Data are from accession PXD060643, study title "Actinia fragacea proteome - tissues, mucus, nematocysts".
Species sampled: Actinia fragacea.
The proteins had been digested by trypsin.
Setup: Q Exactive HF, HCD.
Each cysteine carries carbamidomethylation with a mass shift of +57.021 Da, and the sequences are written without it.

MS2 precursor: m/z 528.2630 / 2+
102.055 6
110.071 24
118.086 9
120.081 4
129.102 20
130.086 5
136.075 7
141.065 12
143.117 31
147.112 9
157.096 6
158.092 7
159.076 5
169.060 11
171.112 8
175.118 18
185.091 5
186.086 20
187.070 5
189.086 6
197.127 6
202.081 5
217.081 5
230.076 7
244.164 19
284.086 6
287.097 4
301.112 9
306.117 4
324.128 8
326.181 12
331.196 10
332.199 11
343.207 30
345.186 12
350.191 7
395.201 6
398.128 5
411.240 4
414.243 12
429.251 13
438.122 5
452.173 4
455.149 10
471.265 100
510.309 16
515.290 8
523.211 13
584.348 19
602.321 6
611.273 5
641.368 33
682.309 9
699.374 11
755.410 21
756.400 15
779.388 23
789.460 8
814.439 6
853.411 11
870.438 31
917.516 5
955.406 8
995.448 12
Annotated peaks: 175.118 -> y1 +R | 343.207 -> y3 +PA | 414.243 -> y4 +A | 471.265 -> y5 +G | 584.348 -> y6 +L | 641.368 -> y7 +G | 755.410 -> y8 +N | 870.438 -> y9 +D | 186.086 -> b2 +AN | 301.112 -> b3 +D | 326.181 -> y3-NH3 | 853.411 -> y9-NH3 | 169.060 -> b2-NH3 | 284.086 -> b3-NH3 | 398.128 -> b4-NH3 | 455.149 -> b5-NH3 | 158.092 -> a2 | 143.117 -> GL-CO internal | 171.112 -> GL internal | 202.081 -> ND-CO internal | 230.076 -> ND internal | 287.097 -> DNG internal
Peptide: ANDNGLGAPAR
Reliability: 0.99
Matched intensity: 52%
From protein: Acidic mammalian chitinase-like (LOC116307680, A0A6P8J1N3)
Protein positions: 274-284
Precursor neutral mass: 1054.511 Da
Peptide ends: one end was not made by the enzyme
Residues whose order the peaks leave open: A1-N2, P9-A10